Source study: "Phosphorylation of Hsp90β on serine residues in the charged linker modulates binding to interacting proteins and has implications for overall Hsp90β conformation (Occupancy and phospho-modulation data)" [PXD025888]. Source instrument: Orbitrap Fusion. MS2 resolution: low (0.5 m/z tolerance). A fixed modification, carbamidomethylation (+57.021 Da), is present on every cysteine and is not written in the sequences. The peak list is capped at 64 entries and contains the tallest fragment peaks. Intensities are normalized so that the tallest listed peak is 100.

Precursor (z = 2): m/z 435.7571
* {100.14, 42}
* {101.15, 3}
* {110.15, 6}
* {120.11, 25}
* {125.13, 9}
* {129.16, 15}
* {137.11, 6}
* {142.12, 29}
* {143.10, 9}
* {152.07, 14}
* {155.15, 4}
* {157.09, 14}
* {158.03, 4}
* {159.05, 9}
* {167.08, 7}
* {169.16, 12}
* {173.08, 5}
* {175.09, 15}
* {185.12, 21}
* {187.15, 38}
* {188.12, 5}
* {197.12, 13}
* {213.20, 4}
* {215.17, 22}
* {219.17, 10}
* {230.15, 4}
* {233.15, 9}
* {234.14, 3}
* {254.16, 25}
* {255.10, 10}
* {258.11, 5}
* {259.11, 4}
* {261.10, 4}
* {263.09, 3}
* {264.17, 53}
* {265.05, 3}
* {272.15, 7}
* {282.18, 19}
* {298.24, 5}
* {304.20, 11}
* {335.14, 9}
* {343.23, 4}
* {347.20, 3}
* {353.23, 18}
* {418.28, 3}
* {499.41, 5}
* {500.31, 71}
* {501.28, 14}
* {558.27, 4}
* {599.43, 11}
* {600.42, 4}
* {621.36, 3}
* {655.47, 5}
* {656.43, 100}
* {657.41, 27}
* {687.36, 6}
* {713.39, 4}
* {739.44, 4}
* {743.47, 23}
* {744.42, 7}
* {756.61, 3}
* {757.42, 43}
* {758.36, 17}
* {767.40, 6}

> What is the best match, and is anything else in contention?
{"LTGVFAPR(+10.01)": "near certain, 99%"}

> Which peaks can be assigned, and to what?
mz,ion
656.43,y6
500.31,y4
264.17,y2-H2O
757.42,y7
187.15,a2
657.41,y6 M+1
120.11,immonium F
254.16,b3-H2O
215.17,b2
185.12,y1
282.18,y2
353.23,y3
758.36,y7 M+1
501.28,y4 M+1
197.12,b2-H2O
599.43,y5
335.14,y3-H2O
167.08,y1-H2O
272.15,b3
739.44,y7-H2O
343.23,a4
600.42,y5 M+1

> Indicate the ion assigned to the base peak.
m/z 656.43 is y6: the last 6 residues (GVFAPR), charge 1+.

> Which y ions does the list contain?
y1, y2, y3, y4, y5, y6 and y7.

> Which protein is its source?
Small ribosomal subunit protein eS4, X isoform (RPS4X, P62701), residues 23 to 30; it is shared, with other genes numbering 2.